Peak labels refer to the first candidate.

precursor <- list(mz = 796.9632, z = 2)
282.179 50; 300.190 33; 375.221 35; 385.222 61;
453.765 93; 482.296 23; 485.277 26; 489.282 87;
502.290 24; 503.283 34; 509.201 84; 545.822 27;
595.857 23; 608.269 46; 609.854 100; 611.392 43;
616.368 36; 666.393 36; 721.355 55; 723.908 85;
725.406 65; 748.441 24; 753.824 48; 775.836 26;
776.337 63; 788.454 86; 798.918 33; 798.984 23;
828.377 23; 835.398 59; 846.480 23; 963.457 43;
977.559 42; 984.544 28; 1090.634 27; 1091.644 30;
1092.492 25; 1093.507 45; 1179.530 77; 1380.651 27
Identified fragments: 375.221 y3+ | 503.283 y4+ | 616.368 y5+ | 385.222 b3+ | 611.392 b5+ | 748.441 b6+ | 453.765 b8++ | 977.559 b9+ | 489.282 b9++ | 1090.634 b10+ | 545.822 b10++ | 609.854 b11++ | 666.393 b12++ | 723.908 b13++ | 485.277 y4-H2O+ | 595.857 y11-H2O++ | 788.454 p-NH3++ | 1091.644 b10+ iso1
Candidate: RLDLIHSAAIQLDK
Estimated probability: 99%
Not ruled out: -
Modifications: none
Elemental formula: C70H121N21O21
Intensity explained: 49%
Cleavages seen: 9 of 13
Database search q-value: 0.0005
Neutral mass: 1591.912 Da
Residues the ladder does not order: R1-D3, S7-A8

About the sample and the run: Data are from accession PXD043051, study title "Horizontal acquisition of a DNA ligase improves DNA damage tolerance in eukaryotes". Source species: Adineta vaga. Sample conditions: material: whole animal soluble protein extract. Protein digestion was performed with trypsin. The instrument used was timsTOF Pro.